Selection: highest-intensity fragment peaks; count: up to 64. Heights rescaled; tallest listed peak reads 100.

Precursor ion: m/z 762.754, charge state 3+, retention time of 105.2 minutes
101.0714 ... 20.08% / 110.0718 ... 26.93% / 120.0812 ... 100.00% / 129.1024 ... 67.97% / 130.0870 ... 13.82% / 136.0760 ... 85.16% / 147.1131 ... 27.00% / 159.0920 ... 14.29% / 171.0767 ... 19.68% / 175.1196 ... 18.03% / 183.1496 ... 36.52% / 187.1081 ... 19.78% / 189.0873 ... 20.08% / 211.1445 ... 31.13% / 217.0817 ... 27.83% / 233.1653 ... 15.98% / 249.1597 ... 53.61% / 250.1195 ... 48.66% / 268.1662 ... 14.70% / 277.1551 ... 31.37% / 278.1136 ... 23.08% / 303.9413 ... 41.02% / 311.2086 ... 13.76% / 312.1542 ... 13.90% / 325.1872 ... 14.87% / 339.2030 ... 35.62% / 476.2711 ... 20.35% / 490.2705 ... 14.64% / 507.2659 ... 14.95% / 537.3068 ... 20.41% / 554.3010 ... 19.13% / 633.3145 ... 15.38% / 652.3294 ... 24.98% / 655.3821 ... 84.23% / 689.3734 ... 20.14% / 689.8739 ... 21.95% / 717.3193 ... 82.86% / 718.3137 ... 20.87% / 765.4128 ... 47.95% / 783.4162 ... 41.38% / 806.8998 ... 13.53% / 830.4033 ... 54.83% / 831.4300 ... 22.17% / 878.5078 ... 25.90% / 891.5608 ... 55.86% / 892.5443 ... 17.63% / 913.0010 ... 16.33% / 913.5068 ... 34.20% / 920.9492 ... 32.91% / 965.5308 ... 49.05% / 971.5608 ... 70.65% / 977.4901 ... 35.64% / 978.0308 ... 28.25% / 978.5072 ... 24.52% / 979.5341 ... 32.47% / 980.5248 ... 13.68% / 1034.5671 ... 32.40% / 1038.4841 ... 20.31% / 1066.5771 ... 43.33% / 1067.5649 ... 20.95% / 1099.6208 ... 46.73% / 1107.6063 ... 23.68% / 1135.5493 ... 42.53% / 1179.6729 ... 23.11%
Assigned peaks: 147.11 [y1], 537.31 [y4], 652.33 [y5], 765.41 [y6], 878.51 [y7], 965.53 [y8], 1066.58 [y9], 1179.67 [y10], 277.16 [b2], 783.42 [b6], 979.53 [b8], 490.27 [b8^2+], 1107.61 [b9], 554.30 [b9^2+], 129.10 [y1-H2O], 130.09 [y1-NH3], 249.16 [a2], 325.19 [internal-QPV], 507.27 [internal-LQHQ], 101.07 [imm Q], 110.07 [imm H], 136.08 [imm Y]
Top candidate: YLLQHQPVQLTSLLDQYVK [99%]
Intensity explained: 35%
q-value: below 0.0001
From protein: Large ribosomal subunit protein uL10m (Mrpl10, Q3TBW2)
Residues: 220-238
Organism: Mus musculus

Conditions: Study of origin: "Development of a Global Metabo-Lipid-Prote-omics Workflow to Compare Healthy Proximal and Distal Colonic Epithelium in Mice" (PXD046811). The biological source of the sample is Mus musculus. Experimental condition: genotype: wild type; health: healthy. The proteins were cleaved with trypsin. Instrument: Q Exactive HF-X (fragmentation by HCD).